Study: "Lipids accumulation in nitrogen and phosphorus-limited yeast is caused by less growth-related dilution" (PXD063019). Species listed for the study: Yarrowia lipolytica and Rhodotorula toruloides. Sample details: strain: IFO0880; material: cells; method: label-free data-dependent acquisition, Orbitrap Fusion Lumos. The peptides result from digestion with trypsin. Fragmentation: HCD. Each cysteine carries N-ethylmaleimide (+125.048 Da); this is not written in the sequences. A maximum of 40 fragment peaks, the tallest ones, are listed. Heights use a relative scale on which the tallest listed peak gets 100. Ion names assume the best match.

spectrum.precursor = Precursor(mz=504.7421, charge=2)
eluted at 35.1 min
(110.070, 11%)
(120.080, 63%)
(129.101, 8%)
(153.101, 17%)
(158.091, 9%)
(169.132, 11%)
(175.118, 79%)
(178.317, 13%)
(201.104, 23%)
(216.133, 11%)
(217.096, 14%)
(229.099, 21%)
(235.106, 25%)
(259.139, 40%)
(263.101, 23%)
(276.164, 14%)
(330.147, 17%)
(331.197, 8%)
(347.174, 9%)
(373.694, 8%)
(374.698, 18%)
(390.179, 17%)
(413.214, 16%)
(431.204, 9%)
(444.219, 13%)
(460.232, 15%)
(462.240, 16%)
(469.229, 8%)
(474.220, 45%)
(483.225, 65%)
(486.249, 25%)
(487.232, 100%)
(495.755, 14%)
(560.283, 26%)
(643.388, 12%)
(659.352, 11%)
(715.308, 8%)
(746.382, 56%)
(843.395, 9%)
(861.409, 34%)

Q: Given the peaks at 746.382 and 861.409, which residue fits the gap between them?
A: The residue matching the gap of 115.027 is aspartate (D), residue mass 115.027.

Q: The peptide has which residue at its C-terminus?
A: Lysine (K)

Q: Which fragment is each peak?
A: y3 +HEK at 413.214 | y4 +F at 560.283 | y5 +V at 659.352 | y6 +S at 746.382 | y6 2+ at 373.694 | y7 +D at 861.409 | y7 2+ at 431.204 | b2 +FD at 263.101 | y1-H2O at 129.101 | y7-H2O at 843.395 | a2 at 235.106 | immonium H at 110.070 | immonium F at 120.080

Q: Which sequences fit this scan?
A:
- FDSVFHEK [99%]

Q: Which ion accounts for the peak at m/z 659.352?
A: That peak, m/z 659.352, is y5: the last 5 residues (VFHEK), charge 1+.

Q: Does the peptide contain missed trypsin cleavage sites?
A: Zero missed sites.